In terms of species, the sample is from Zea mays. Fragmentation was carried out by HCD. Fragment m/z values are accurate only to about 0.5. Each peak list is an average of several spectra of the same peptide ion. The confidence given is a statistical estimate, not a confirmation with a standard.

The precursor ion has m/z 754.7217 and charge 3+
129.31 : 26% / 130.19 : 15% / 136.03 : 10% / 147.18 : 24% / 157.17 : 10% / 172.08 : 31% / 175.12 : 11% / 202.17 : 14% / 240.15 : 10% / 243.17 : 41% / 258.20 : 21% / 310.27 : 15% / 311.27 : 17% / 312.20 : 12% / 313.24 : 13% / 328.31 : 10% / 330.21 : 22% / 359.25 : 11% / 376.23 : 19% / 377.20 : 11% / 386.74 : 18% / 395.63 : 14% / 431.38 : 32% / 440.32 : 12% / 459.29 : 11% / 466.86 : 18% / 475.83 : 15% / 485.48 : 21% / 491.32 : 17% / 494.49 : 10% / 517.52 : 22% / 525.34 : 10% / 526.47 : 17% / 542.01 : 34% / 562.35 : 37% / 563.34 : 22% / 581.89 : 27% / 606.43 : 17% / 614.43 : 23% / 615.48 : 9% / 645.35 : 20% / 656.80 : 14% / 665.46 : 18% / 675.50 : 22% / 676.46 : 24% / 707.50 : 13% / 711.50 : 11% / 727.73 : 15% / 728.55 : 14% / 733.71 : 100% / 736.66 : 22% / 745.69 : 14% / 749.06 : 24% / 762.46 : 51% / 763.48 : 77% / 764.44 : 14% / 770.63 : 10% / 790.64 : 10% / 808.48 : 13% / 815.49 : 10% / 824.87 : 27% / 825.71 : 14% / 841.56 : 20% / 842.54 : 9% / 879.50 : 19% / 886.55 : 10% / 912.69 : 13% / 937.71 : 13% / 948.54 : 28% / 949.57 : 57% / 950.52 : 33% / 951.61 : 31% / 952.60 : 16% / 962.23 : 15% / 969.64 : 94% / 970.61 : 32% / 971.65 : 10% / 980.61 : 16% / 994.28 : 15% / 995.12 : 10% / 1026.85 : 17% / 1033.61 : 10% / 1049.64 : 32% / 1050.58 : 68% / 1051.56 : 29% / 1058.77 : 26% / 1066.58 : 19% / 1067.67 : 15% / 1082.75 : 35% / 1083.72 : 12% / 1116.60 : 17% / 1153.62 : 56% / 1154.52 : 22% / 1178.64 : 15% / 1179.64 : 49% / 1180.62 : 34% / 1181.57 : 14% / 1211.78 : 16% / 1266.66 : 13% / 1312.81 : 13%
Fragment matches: 147.18 is y1 | 258.20 is y2-H2O | 440.32 is b9++ | 475.83 is b10++ | 485.48 is y10++ | 517.52 is y5 or b11-H2O++ | 526.47 is b11++ | 542.01 is y11++ | 606.43 is b6 or y12++ | 614.43 is y6 | 615.48 is y6 isotope | 711.50 is b15++ | 749.06 is precursor-H2O+++ | 770.63 is y7 | 808.48 is b8 | 841.56 is y8 | 842.54 is y8 isotope | 879.50 is b9 | 912.69 is y9 | 937.71 is b20++ | 969.64 is y10 | 970.61 is y10 isotope | 994.28 is b21++ | 1049.64 is b22-H2O++ | 1058.77 is b22++ | 1082.75 is y11 | 1083.72 is y11 isotope | 1211.78 is y12 | 1312.81 is y13
Suggested sequence: RASM[Oxidation]SGTTAATELGAARPGALEK
Confidence: confident
Theoretical neutral mass: 2261.1434 Da; Matched intensity: 28%